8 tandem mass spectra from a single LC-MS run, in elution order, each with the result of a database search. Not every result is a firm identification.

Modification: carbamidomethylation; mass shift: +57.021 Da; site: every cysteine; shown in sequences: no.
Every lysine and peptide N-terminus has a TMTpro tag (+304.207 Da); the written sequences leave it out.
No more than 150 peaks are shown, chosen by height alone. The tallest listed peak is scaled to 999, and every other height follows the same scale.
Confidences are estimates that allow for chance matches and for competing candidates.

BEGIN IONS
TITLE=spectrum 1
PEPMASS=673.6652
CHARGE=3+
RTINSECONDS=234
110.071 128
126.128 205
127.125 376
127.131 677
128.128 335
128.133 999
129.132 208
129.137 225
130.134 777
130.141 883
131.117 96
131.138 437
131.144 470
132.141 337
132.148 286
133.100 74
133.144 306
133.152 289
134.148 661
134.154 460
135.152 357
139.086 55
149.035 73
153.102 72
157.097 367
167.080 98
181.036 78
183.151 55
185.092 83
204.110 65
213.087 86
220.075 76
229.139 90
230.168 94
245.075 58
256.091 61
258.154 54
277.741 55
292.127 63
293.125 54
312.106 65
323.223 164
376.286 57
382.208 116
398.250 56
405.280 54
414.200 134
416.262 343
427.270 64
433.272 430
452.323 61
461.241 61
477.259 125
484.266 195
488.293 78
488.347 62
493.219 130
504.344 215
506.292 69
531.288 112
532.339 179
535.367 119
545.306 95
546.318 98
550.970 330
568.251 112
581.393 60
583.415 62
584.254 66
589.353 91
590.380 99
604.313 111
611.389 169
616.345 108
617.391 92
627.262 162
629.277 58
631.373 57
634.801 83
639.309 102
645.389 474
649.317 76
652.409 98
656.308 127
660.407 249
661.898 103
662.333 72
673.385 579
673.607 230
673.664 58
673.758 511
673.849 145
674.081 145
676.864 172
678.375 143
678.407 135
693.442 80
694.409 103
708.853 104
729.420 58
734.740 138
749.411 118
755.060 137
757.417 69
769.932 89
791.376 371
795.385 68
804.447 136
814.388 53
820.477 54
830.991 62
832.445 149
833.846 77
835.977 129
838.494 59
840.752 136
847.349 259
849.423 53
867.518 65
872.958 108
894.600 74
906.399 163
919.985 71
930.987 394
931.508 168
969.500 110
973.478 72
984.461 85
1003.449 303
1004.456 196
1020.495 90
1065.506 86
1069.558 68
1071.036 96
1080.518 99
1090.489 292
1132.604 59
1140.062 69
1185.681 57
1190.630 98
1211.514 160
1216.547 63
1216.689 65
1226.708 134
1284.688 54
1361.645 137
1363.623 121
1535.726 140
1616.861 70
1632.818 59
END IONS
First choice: QVQN[Deamidated]GPSPDEMDIQR - 95%
Fragment ions:
mz,ion
126.128,reporter
127.125,reporter
127.131,reporter
128.128,reporter
128.133,reporter
129.132,reporter
129.137,reporter
130.134,reporter
130.141,reporter
131.138,reporter
131.144,reporter
132.141,reporter
132.148,reporter
133.144,reporter
133.152,reporter
134.148,reporter
134.154,reporter
135.152,reporter
398.250,y3-18
405.280,a1
416.262,y3
433.272,b1
493.219,y8-18(2+)
504.344,a2
531.288,y4
532.339,b2
660.407,b3
662.333,y5
673.664,p(3+)
757.417,b4-18
791.376,y6
832.445,b5
906.399,y7
1003.449,y8
1004.456,y8 M+1
1090.489,y9

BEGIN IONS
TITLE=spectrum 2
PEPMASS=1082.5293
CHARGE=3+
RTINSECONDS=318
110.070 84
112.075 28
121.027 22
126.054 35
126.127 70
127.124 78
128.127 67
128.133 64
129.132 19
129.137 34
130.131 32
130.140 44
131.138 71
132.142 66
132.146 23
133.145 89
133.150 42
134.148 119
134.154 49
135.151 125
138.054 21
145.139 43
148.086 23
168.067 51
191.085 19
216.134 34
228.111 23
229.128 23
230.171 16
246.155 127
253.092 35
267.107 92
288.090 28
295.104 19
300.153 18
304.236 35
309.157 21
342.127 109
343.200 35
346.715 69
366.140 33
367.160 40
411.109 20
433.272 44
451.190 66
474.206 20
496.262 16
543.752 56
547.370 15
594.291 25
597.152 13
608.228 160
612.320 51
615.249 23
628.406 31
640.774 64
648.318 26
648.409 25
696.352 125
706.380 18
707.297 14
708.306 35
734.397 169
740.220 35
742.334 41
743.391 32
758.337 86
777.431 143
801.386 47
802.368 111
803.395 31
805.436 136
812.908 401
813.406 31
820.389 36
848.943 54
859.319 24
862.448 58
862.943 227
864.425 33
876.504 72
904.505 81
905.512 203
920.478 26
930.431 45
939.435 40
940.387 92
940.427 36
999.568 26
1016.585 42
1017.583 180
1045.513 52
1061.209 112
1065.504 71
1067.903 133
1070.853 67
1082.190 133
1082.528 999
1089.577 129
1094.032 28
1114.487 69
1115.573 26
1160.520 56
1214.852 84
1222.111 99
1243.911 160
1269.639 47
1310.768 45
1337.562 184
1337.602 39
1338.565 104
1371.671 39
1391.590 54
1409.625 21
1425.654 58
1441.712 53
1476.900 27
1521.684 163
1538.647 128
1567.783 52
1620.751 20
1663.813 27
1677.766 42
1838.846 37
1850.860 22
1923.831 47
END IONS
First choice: AGTAEAVIPEN[Deamidated]HEVLAGPDEHPQDTDAR picked at isotope +1 - 90%
Fragment ions:
mz,ion
110.070,imm(H)
126.127,reporter
127.124,reporter
128.127,reporter
128.133,reporter
129.132,reporter
129.137,reporter
130.131,reporter
130.140,reporter
131.138,reporter
132.142,reporter
132.146,reporter
133.145,reporter
133.150,reporter
134.148,reporter
134.154,reporter
135.151,reporter
229.128,y2-17
246.155,y2
300.153,EAV internal
342.127,PEN[Deamidated] internal
433.272,b2
608.228,PEN[Deamidated]HE internal
640.774,y11(2+)
707.297,PEN[Deamidated]HEV internal
708.306,PEN[Deamidated]HEV internal M+1
734.397,b5
802.368,y7
805.436,b6
812.908,b13(2+)
813.406,b13(2+) M+1
862.448,b14(2+)
862.943,b14(2+) M+1
876.504,a7
904.505,b7
905.512,b7 M+1
939.435,y8
999.568,b8-18
1017.583,b8
1082.190,p(3+)
1082.528,p(3+) M+1
1114.487,y20(2+)
1222.111,b21(2+)
1337.562,y12
1338.565,y12 M+1
1391.590,y13-17
1521.684,y14
1620.751,y15

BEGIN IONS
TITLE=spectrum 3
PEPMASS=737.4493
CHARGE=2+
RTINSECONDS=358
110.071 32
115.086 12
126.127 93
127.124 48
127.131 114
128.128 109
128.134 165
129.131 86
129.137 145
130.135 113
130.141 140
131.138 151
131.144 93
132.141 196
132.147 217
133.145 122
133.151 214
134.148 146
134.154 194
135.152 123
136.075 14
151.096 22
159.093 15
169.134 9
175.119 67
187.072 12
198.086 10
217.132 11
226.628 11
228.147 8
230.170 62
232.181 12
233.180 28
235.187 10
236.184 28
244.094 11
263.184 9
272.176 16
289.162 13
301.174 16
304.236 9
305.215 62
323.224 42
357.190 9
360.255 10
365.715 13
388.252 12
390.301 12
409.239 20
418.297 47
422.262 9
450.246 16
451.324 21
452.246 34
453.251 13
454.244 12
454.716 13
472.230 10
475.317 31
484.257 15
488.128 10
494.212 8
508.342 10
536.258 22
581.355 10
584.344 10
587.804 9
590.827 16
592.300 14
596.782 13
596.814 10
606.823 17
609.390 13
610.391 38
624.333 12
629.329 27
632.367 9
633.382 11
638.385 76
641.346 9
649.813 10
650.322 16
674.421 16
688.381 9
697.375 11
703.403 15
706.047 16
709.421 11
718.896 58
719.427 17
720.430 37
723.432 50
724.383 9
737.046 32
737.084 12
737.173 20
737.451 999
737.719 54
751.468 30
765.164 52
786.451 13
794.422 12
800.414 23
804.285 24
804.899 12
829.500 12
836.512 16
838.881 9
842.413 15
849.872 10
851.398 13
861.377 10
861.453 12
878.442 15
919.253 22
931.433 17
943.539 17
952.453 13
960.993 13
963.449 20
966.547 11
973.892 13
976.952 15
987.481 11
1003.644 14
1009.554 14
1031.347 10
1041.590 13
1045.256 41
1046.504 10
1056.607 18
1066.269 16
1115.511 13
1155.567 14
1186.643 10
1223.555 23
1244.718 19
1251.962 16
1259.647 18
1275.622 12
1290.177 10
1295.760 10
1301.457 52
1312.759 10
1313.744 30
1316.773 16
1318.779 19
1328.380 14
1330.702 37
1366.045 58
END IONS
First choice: LGYINTGK - 99%
Fragment ions:
mz,ion
126.127,reporter
127.124,reporter
127.131,reporter
128.128,reporter
128.134,reporter
129.131,reporter
129.137,reporter
130.135,reporter
130.141,reporter
131.138,reporter
131.144,reporter
132.141,reporter
132.147,reporter
133.145,reporter
133.151,reporter
134.148,reporter
134.154,reporter
135.152,reporter
136.075,imm(Y)
305.215,whole tag
390.301,a1
418.297,b1
451.324,y1
475.317,b2
508.342,y2
609.390,y3
610.391,a3
638.385,b3
723.432,y4
737.451,p(2+)
751.468,b4
836.512,y5
966.547,b6
1056.607,y7

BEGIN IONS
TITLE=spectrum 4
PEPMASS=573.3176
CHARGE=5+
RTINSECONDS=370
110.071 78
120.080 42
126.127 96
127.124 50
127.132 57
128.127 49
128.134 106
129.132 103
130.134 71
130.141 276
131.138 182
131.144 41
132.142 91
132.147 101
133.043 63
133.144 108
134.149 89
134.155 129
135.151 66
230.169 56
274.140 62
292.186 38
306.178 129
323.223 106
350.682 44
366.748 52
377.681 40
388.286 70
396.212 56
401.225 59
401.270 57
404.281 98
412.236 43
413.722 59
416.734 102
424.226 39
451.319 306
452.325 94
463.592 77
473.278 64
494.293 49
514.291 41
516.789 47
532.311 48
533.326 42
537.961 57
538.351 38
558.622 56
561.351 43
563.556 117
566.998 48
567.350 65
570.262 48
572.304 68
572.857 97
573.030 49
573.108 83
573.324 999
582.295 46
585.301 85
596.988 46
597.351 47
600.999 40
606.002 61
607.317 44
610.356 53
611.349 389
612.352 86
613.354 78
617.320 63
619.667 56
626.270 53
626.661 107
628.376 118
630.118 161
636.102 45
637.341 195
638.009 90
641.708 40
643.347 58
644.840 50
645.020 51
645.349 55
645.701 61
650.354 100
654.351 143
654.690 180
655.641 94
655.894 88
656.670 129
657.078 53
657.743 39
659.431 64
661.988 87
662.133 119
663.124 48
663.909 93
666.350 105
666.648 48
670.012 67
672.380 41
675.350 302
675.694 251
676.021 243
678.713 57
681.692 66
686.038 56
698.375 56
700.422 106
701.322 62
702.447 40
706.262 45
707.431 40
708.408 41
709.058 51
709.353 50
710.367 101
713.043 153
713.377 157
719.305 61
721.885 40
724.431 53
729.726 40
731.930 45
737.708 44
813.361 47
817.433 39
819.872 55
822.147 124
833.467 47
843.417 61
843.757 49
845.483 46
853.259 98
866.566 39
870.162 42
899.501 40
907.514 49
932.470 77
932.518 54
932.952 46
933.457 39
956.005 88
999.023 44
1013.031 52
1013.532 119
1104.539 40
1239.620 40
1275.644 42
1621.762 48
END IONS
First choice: VYHQLM[Oxidation]GHRPQLENLLCK picked at isotope +2 - 90% / VYHQLMGHRP[Oxidation]QLENLLCK picked at isotope +2 - 10%
Fragment ions (best match):
mz,ion
110.071,imm(H)
126.127,reporter
127.124,reporter
127.132,reporter
128.127,reporter
128.134,reporter
129.132,reporter
130.134,reporter
130.141,reporter
131.138,reporter
131.144,reporter
132.142,reporter
132.147,reporter
133.043,imm(C(cam))
133.144,reporter
134.149,reporter
134.155,reporter
135.151,reporter
306.178,y2(2+)
404.281,b1
416.734,b4(2+)
451.319,y1
452.325,y1 M+1
473.278,b5(2+)
567.350,b2
597.351,y7(2+)
611.349,y2
612.352,y2 M+1
613.354,y2 M+2
637.341,b13(3+)
675.350,b14(3+)
713.043,b15(3+)
713.377,b15(3+) M+1
721.885,b9(2+)
724.431,y3

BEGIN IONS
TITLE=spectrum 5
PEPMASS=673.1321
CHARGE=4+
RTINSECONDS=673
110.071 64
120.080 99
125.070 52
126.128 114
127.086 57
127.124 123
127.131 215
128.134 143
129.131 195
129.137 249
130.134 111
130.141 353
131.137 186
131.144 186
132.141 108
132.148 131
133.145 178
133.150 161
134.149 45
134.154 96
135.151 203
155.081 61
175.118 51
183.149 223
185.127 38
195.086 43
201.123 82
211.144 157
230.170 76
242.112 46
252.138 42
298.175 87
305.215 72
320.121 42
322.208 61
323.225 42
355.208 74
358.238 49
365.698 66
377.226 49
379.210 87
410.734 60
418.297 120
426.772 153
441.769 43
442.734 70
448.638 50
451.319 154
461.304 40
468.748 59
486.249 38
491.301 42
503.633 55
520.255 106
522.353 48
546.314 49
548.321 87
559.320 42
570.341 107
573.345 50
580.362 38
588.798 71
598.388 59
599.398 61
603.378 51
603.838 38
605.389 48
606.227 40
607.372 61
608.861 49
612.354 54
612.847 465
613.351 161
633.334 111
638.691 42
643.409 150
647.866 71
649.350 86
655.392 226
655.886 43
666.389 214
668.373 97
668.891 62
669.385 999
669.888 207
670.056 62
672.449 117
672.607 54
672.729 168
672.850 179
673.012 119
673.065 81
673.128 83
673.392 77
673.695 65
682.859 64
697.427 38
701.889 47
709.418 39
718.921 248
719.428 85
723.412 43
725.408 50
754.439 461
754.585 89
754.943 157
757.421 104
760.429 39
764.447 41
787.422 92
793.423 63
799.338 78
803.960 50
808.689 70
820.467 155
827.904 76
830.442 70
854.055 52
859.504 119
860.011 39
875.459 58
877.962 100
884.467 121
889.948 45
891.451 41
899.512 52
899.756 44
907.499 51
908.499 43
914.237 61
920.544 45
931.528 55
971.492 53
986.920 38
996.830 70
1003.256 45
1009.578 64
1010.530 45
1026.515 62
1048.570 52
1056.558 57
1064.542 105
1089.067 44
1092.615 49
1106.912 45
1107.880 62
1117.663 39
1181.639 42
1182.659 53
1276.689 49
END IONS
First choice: KDEWGLVAPISPGPLTPM[Oxidation]R picked at isotope +1 - 95%
Fragment ions:
mz,ion
126.128,reporter
127.124,reporter
127.131,reporter
128.134,reporter
129.131,reporter
129.137,reporter
130.134,reporter
130.141,reporter
131.137,reporter
131.144,reporter
132.141,reporter
132.148,reporter
133.145,reporter
133.150,reporter
134.149,reporter
134.154,reporter
135.151,reporter
175.118,y1
242.112,SPG internal
298.175,PIS internal
305.215,whole tag
355.208,y3-64
365.698,y6(2+)
410.734,y8-64(2+)
426.772,b2(2+)
442.734,y8(2+)
486.249,y9(2+)
491.301,b3(2+)
520.255,y4
603.838,b5-18(2+)
612.847,b5(2+)
613.351,b5(2+) M+1
633.334,y5
666.389,y6-64
668.373,p-18(4+)
669.385,b6(2+)
669.888,b6(2+) M+1
718.921,b7(2+)
719.428,b7(2+) M+1
723.412,y7-64
754.439,b8(2+)
754.943,b8(2+) M+1
787.422,y7
820.467,y8-64
859.504,b10(2+)
860.011,b10(2+) M+1
884.467,y8
907.499,y9-64
908.499,y9-64 M+1
971.492,y9
1181.639,y11

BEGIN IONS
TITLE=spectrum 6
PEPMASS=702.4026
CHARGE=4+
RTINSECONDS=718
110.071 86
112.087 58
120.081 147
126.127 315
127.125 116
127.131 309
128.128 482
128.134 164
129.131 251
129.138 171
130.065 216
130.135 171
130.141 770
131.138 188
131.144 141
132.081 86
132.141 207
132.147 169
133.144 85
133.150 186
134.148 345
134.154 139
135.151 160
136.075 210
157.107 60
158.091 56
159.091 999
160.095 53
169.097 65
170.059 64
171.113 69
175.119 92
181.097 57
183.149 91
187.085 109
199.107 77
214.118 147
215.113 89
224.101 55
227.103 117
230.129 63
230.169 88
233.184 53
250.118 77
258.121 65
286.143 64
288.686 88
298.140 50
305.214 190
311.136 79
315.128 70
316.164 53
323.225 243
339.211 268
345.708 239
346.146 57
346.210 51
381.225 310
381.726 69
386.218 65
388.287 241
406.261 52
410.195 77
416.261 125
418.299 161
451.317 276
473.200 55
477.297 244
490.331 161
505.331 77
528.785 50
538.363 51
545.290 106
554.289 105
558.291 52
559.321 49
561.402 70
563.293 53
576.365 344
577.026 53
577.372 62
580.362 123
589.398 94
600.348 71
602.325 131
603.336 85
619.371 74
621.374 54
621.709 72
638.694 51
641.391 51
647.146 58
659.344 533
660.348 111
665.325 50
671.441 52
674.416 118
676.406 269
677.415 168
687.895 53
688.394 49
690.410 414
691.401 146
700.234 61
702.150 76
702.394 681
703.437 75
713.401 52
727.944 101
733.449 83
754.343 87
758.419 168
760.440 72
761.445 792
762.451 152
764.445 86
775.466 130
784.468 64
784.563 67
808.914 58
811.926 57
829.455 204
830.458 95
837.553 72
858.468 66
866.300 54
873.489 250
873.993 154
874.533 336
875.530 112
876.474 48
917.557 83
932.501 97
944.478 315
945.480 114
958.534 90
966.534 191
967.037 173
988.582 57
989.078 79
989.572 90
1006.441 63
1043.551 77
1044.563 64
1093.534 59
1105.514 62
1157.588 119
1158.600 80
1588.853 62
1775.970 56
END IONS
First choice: TAVNALWGKVNVDAVGGEALGR picked at isotope +1 - 99%
Fragment ions:
mz,ion
112.087,imm(R-17)
126.127,reporter
127.125,reporter
127.131,reporter
128.128,reporter
128.134,reporter
129.131,reporter
129.138,reporter
130.135,reporter
130.141,reporter
131.138,reporter
131.144,reporter
132.141,reporter
132.147,reporter
133.144,reporter
133.150,reporter
134.148,reporter
134.154,reporter
135.151,reporter
157.107,y1-18
158.091,y1-17
159.091,imm(W)
160.095,imm(W) M+1
171.113,AV internal
175.119,y1
214.118,VN internal
215.113,y2-17
305.214,whole tag
315.128,GGEA internal
406.261,b1
416.261,y4
477.297,b2
490.331,GK internal
576.365,b3
577.372,b3 M+1
589.398,GKV internal
602.325,y6
659.344,y7
660.348,y7 M+1
676.406,WGK internal
677.415,WGK internal M+1
690.410,b4
702.150,p(4+)
703.437,GKVN internal
733.449,a5
758.419,y8
761.445,b5
762.451,b5 M+1
775.466,b9(2+)
829.455,y9
830.458,y9 M+1
873.489,y15(2+)
873.993,y15(2+) M+1
874.533,b6
875.530,b6 M+1
944.478,y10
945.480,y10 M+1
966.534,y16(2+)
967.037,y16(2+) M+1
989.078,b13(2+)
989.572,b13(2+) M+1
1043.551,y11
1044.563,y11 M+1
1157.588,y12
1158.600,y12 M+1

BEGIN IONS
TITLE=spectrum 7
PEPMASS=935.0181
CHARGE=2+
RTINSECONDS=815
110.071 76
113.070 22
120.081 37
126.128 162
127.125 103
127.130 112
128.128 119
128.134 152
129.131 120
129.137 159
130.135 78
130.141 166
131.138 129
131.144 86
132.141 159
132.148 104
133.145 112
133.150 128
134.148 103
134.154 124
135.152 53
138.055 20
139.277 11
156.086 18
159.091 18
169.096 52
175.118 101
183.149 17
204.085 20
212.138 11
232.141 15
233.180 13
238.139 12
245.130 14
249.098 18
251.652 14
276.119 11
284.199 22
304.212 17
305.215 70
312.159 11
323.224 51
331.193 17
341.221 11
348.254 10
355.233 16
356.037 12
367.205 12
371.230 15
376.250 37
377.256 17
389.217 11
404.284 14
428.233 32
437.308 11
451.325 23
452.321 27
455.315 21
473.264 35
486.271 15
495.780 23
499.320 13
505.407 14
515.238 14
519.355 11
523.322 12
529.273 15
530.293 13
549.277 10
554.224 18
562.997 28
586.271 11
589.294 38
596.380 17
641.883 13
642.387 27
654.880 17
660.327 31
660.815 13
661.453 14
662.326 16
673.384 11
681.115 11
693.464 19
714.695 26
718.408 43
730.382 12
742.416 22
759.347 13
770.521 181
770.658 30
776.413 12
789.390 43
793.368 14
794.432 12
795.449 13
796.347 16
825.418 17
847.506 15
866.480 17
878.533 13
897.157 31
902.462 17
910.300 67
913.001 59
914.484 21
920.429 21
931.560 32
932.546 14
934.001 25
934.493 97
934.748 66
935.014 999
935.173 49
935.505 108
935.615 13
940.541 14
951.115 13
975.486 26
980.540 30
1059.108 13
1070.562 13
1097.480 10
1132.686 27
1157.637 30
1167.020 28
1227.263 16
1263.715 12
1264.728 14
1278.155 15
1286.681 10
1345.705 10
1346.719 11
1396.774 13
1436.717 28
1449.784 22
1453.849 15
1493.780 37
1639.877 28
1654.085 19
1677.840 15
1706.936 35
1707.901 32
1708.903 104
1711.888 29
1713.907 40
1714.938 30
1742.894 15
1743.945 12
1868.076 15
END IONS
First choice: AFTSTPALLGLMADR picked at isotope +1 - 55% / anything else - 45%
Fragment ions:
mz,ion
120.081,imm(F)
126.128,reporter
127.125,reporter
127.130,reporter
128.128,reporter
128.134,reporter
129.131,reporter
129.137,reporter
130.135,reporter
130.141,reporter
131.138,reporter
131.144,reporter
132.141,reporter
132.148,reporter
133.145,reporter
133.150,reporter
134.148,reporter
134.154,reporter
135.152,reporter
175.118,y1
305.215,whole tag
348.254,a1
376.250,b1
377.256,b1 M+1
523.322,b2
662.326,y6
794.432,b5-18
980.540,b7
1157.637,y11
1263.715,b10
1264.728,b10 M+1
1345.705,y13
1346.719,y13 M+1

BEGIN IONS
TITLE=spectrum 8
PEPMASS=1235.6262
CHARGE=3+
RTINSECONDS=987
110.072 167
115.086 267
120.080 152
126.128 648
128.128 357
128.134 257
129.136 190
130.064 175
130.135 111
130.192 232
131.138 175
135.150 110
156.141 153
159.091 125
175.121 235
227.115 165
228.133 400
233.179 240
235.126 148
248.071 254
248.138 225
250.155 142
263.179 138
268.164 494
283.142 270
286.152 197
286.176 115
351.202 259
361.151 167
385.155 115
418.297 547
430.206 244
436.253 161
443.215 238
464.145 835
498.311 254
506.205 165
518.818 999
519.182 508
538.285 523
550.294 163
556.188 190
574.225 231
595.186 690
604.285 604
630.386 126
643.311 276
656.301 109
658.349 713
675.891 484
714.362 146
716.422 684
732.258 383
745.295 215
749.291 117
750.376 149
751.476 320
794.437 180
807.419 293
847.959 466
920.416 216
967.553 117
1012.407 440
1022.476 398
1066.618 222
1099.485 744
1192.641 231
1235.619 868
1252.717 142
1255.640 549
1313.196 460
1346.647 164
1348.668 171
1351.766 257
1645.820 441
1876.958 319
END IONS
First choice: LGPGSPPGVWVCSTDMLLSVPANPGISWDSFR picked at isotope +1 - 90%
Fragment ions:
mz,ion
120.080,imm(F)
126.128,reporter
128.128,reporter
128.134,reporter
129.136,reporter
130.135,reporter
131.138,reporter
135.150,reporter
159.091,imm(W)
175.121,y1
418.297,b1
714.362,y13-18(2+)
716.422,b5
967.553,b8
1066.618,b9
1346.647,y12
1351.766,b11
1645.820,y15

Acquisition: Sample origin: Homo sapiens. Sample details: run type: fraction series; material: spinal cord tissue; extract: high-pH reversed-phase peptide fraction; fraction: 24. The protease here was trypsin. The mass spectrometer used was Orbitrap Astral, with HCD as the fragmentation method.